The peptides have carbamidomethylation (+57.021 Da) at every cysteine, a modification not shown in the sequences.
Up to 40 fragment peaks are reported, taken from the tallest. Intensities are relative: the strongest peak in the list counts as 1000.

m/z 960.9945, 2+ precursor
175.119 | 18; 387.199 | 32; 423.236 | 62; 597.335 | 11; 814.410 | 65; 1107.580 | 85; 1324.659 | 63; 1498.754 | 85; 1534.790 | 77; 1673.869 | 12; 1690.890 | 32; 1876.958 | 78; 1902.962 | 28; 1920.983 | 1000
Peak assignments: y1+ (175.119) | b3+ (387.199) | y3+ (423.236) | b5+ (597.335) | y6+ (814.410) | b10+ (1107.580) | y11+ (1324.659) | b13+ (1498.754) | y13+ (1534.790) | y14-NH3+ (1673.869) | y14+ (1690.890) | precursor+ (1920.983)
ID: TERPIPNALDYIDFTR
Confidence: probable, 90%
Modifications: none
Monoisotopic mass: 1919.9741 Da
Matched intensity: 94%
Bond coverage: 6 of 15
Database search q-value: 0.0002

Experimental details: Species in the dataset: Spodoptera frugiperda and Trichoplusia ni. Recorded for this sample: strain: High Five; material: cells; extract: tryptic peptides, high pH reversed-phase prefractionated; method: MaxQuant Andromeda peak list, HCD FTMS. The protease used was trypsin. Note that fragments of known charge are reported as if singly charged.